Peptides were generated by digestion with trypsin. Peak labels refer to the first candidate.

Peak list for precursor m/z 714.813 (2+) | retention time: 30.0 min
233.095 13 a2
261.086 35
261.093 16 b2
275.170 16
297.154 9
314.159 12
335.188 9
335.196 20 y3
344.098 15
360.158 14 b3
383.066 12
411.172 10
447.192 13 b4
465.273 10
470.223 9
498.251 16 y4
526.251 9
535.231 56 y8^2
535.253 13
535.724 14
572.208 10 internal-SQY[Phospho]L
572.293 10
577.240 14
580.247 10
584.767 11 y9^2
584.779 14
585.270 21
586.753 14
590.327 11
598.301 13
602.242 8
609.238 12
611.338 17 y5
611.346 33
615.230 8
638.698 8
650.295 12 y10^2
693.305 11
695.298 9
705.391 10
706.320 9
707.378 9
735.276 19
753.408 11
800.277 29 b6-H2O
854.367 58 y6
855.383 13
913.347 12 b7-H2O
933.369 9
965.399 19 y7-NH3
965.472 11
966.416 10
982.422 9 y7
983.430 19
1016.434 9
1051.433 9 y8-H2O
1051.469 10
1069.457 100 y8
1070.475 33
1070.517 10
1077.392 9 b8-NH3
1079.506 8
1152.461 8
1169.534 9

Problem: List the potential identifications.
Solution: EMVSQY[Phospho]LYTSK
How sure: almost certain, 99%

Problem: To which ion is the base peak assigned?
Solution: The peak at m/z 1069.457 is y8: the last 8 residues (SQYLYTSK), charge 1+.

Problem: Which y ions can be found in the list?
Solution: y3, y4, y5, y6, y7, y8, y9 and y10.

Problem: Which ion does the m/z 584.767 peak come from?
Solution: The peak at m/z 584.767 is y9^2: the last 9 residues (VSQYLYTSK), charge 2+.